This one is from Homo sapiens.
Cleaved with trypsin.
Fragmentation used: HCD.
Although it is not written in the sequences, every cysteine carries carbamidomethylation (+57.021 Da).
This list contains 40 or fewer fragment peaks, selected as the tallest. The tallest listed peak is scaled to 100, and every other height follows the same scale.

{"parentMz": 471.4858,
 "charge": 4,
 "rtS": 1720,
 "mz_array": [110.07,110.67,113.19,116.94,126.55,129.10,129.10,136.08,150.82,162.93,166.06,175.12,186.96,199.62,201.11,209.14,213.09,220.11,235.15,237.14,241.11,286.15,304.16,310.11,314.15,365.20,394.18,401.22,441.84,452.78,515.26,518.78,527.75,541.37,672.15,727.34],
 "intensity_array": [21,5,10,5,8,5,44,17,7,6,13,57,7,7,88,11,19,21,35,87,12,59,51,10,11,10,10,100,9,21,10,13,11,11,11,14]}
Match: VHYGDTNQKLPDNPER, probability 0.90
PTMs: none | Monoisotopic mass: 1881.8969 Da | Share of listed intensity explained: 66% | Organism: Homo sapiens | Neutral mass: 1881.914 Da | Residues whose order the peaks leave open: V1-H2, Y3-N7, Q8-L10, P11-N13
Labelled peaks:
401.22: y3
201.11: y3++
237.14: b2
286.15: y2-H2O
175.12: y1
304.16: y2
220.11: b4-H2O++
110.07: H immonium
213.09: int PD
136.08: Y immonium
727.34: y6
209.14: a2
394.18: b7++